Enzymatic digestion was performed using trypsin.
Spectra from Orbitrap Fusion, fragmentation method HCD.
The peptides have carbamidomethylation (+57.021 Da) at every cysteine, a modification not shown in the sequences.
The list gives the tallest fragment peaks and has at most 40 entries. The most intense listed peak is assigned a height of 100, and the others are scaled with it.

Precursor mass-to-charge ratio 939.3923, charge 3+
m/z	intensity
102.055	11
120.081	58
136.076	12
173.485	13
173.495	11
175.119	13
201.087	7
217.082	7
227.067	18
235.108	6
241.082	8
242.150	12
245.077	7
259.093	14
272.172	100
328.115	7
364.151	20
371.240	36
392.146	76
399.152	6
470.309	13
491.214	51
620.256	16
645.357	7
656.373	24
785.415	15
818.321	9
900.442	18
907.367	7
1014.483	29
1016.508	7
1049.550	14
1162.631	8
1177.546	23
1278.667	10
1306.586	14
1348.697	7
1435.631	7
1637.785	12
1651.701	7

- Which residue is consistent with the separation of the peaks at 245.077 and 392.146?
  Taking the difference yields 147.069, in agreement with phenylalanine (F), residue mass 147.068.

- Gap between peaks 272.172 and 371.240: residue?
  The gap comes to 99.068. The residue that fits is valine (V), residue mass 99.068.

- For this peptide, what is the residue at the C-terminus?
  Arginine, i.e. R.

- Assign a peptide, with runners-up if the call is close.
  (ac)-SDFVESEAEESEEEYNDEGEVVPR - near certain, 99%

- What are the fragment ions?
  272.17,y2+
392.15,b3+
120.08,immonium F
491.21,b4+
371.24,y3+
1014.48,y9+
656.37,y6+
1177.55,y10+
364.15,a3+
900.44,y8+
227.07,b2-H2O+
620.26,b5+
785.42,y7+
259.09,int EE
1306.59,y11+
175.12,y1+
470.31,y4+
136.08,immonium Y
102.06,a1+
818.32,b7-H2O+
241.08,int EE-H2O
907.37,b8+
201.09,int EA
245.08,b2+
217.08,a2+
1435.63,y12+
1651.70,y14+